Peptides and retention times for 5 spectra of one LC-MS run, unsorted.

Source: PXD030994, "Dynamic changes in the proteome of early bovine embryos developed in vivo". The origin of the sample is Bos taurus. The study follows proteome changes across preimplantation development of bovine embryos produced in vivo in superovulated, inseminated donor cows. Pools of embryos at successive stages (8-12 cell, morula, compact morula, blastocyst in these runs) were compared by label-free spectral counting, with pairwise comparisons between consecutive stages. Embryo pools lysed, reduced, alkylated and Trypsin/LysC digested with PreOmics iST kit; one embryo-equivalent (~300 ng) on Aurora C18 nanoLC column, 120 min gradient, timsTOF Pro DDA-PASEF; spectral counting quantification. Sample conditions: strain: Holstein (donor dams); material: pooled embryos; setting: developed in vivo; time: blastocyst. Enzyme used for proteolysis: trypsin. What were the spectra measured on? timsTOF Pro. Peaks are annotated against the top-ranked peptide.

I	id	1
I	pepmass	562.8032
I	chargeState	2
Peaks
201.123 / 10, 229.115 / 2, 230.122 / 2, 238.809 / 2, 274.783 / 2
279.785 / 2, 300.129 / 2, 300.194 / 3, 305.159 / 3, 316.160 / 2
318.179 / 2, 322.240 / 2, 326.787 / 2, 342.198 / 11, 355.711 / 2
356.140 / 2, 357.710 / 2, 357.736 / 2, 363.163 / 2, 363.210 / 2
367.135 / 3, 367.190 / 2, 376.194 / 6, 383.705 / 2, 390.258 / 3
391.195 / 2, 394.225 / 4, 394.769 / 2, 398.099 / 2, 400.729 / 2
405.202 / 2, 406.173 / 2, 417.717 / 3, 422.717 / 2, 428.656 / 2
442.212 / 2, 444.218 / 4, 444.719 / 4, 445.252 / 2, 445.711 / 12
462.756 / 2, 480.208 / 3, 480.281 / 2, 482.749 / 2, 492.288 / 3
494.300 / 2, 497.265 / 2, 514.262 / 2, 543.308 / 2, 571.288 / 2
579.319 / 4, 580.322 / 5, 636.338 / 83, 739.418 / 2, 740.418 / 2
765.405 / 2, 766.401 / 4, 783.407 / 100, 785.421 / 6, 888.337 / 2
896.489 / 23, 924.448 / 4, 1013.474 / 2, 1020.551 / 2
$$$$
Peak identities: 492.288 y4; 579.319 y5; 636.338 y6; 783.407 y7; 896.489 y8; 229.115 b2; 342.198 b3; 305.159 y2-NH3; 376.194 y3-NH3; 201.123 a2; 318.179 int(LFG); 391.195 int(FGSV)
First choice: DLLFGSVAFR
Reliability: 99%
Retention time: 80.0 min

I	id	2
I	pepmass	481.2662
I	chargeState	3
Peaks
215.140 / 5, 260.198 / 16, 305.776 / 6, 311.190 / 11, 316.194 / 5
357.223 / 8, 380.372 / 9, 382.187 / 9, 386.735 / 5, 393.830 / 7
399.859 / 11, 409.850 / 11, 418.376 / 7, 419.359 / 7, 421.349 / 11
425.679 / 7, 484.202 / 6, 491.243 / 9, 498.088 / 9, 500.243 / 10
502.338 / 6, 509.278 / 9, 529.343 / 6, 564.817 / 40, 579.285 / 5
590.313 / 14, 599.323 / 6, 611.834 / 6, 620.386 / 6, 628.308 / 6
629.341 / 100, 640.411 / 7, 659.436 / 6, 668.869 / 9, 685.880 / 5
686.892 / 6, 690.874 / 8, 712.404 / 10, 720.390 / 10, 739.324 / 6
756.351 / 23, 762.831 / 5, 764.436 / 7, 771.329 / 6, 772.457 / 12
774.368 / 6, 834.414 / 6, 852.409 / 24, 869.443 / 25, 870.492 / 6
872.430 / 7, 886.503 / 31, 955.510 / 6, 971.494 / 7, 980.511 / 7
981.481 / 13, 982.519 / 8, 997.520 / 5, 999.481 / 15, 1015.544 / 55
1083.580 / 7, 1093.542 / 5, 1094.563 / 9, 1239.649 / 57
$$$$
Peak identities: 260.198 y2; 772.457 y6; 386.735 y6++; 886.503 y7; 1015.544 y8; 564.817 y9++; 629.341 y10++; 685.880 y11++; 640.411 y5-NH3; 1239.649 y10-H2O
First choice: ALELENDRLQLK
Reliability: 99%
Retention time: 47.0 min

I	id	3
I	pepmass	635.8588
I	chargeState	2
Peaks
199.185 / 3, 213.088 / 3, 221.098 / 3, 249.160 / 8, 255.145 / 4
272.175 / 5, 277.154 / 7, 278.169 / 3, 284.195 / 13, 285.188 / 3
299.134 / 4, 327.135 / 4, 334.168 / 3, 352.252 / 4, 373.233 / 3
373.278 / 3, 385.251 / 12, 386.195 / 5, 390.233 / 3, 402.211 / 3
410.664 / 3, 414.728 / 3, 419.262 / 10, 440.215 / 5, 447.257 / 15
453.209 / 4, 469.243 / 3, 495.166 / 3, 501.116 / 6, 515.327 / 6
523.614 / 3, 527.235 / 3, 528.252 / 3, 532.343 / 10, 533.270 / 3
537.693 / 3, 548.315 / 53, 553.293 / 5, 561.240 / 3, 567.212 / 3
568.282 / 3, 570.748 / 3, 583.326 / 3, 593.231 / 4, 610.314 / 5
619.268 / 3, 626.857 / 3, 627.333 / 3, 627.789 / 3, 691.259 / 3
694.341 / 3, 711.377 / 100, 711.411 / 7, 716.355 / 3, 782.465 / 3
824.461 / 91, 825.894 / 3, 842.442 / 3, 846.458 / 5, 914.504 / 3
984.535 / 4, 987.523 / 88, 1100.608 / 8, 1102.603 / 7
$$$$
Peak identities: 385.251 y3; 548.315 y4; 711.377 y5; 824.461 y6; 987.523 y7; 1100.608 y8; 284.195 b3; 447.257 b4; 255.145 y2-NH3; 419.262 a4; 626.857 prec-H2O++; 249.160 int(LY-CO); 277.154 int(LY); 440.215 int(YLY)
First choice: GILYLYYIPR
Reliability: 99%
Retention time: 79.7 min

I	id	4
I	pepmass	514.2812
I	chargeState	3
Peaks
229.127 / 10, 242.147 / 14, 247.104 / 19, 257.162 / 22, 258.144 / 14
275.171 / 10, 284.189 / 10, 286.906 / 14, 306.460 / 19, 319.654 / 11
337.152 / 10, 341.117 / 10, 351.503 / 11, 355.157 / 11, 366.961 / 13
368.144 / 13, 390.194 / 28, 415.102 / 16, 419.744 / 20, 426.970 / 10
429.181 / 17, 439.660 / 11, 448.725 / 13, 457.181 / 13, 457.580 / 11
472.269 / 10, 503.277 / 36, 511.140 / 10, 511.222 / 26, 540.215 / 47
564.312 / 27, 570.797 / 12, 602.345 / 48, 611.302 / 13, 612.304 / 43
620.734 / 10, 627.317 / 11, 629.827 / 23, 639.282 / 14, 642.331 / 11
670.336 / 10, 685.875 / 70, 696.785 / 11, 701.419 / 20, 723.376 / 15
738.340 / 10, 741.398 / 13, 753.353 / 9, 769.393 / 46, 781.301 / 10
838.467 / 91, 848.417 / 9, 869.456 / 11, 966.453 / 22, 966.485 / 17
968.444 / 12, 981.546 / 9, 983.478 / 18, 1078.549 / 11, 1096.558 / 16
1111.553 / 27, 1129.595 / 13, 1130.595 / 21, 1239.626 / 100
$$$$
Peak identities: 275.171 y2; 390.194 y3; 503.277 y4; 602.345 y5; 701.419 y6; 838.467 y7; 419.744 y7++; 1129.595 y9; 685.875 y11++; 457.580 y11+++; 257.162 y2-H2O; 258.144 y2-NH3; 1239.626 y10-H2O
First choice: GLLQQYHVVLDQK
Reliability: 99%
Retention time: 55.6 min

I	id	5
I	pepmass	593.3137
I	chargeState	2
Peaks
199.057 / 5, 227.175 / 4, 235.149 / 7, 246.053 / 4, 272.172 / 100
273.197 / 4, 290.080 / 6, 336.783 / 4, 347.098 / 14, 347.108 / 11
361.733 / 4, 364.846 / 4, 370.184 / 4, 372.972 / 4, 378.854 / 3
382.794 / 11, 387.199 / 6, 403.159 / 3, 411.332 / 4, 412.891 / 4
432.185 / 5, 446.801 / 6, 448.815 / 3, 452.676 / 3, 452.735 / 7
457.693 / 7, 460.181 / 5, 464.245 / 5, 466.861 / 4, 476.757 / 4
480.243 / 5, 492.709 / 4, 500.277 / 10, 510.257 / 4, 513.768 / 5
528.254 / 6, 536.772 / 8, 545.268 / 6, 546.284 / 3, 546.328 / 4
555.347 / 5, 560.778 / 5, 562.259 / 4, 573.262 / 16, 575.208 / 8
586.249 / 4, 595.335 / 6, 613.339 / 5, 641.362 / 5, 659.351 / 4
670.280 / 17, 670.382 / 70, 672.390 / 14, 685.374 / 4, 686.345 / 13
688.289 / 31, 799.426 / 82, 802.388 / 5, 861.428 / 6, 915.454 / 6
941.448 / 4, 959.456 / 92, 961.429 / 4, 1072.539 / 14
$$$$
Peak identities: 272.172 y2; 500.277 y4; 670.382 y6; 959.456 y8; 480.243 y8++; 1072.539 y9; 536.772 y9++; 227.175 b2; 387.199 b3; 573.262 b5; 686.345 b6; 799.426 b7; 941.448 y8-H2O; 528.254 y9-NH3++; 545.268 a5; 290.080 int(C[+57.0215]E); 347.098 int(C[+57.0215]EG); 403.159 int(LC[+57.0215]E); 460.181 int(LC[+57.0215]EG)
First choice: LLC[+57.0215]EGLLDPR
Reliability: 99%
Retention time: 57.0 min